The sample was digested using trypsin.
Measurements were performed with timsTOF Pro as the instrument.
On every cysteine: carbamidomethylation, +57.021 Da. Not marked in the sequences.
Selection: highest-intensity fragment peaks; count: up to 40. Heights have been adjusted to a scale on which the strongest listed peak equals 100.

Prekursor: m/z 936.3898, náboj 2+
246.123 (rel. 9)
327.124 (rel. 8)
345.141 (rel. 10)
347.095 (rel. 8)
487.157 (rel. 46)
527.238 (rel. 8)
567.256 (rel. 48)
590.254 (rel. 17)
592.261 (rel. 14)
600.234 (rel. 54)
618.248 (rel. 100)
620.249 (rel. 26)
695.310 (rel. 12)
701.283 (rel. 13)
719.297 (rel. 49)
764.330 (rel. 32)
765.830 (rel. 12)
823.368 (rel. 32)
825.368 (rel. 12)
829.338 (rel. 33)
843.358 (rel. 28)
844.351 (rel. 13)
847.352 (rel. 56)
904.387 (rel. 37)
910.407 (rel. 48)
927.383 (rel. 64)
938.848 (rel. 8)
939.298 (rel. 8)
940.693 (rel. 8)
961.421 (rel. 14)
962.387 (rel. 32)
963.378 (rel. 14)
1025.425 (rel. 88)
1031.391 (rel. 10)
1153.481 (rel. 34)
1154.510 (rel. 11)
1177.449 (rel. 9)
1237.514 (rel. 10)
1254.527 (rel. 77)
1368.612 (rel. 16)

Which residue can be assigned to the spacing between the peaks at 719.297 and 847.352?
The residue mass of glutamine (Q) is 128.059, which matches the gap of 128.055.

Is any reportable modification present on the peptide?
Yes (deamidation on N9 and oxidation on M14).

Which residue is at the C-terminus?
Lysine, written K.

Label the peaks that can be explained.
y4 = 567.256, y5 +Q = 695.310, y6 +Q = 823.368, y7 +S = 910.407, y8 +N[Deamidated] = 1025.425, y9 +Q = 1153.481, y10 +T = 1254.527, y12^2 +CI = 764.330, y14^2 +GT = 843.358, b4 = 345.141, b6 +CI = 618.248, b7 +T = 719.297, b8 +Q = 847.352, b9 +N[Deamidated] = 962.387, b11 +SQ = 1177.449, y10-17 = 1237.514, b4-18 = 327.124, b5-18 = 487.157, b6-18 = 600.234, b7-18 = 701.283, b8-18 = 829.338, b10-18 = 1031.391, a6 = 590.254, precursor-64^2 = 904.387, precursor-18^2 = 927.383

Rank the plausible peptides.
{"GEGTCITQN[Deamidated]SQQCM[Oxidation]LK": "99%"}

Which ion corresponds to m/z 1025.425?
m/z 1025.425 represents y8, namely the last 8 residues (NSQQCMLK), charge 1+.

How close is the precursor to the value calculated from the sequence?
The calculated m/z equals 936.4002; accordingly, the error equals -11.2 ppm.

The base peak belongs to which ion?
The peak at m/z 618.248 is b6: the first 6 residues (GEGTCI), charge 1+.

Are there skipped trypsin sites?
None were missed.